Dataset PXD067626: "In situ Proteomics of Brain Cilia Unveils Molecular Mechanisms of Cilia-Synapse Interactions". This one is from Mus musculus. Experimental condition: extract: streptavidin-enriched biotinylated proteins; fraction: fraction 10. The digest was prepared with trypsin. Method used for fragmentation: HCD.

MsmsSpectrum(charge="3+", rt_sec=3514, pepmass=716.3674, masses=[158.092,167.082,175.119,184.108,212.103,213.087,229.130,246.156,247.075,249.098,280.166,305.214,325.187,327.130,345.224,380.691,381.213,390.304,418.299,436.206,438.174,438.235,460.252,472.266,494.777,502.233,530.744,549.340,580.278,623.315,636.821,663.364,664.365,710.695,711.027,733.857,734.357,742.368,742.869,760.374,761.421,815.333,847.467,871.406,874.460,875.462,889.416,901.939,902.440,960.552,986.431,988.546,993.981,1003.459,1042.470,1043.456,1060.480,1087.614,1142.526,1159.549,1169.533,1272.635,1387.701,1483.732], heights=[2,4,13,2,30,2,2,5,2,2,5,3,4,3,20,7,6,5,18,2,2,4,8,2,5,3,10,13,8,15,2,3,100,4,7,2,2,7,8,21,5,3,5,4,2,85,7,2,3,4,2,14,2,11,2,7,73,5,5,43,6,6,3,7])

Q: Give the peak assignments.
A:
158.09,y1-NH3+
175.12,y1+
184.11,int. PN-CO
212.10,int. PN
213.09,int. DP
229.13,y2-NH3+
246.16,y2+
247.08,int. MD
305.21,cleaved tag
325.19,int. PNI
327.13,int. DPN
345.22,y3+
380.69,y6++
390.30,a1+
418.30,b1+
436.21,y7-H2O++
438.17,int. GNEH
460.25,y4+
502.23,y8++
530.74,y9++
549.34,b2+
580.28,y10++
623.32,y5+
636.82,y11++
664.37,b3+
710.70,precursor-NH3+++
711.03,precursor-NH3+++ M+1
733.86,y13-NH3++
734.36,y13-NH3++ M+1
742.37,y13++
742.87,y13++ M+1
760.37,y6+
761.42,b4+
847.47,a5+
871.41,y7-H2O+
875.46,b5+
889.42,y7+
901.94,b13++
902.44,b13++ M+1
960.55,a6+
986.43,y8-NH3+
988.55,b6+
1003.46,y8+
1042.47,y9-H2O+
1043.46,y9-NH3+
1060.48,y9+
1087.61,b7+
1142.53,y10-NH3+
1159.55,y10+
1272.64,y11+
1483.73,y13+

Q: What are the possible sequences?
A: (tmtpro)-IMDPNIVGNEHYDVAR
Assignment confidence: high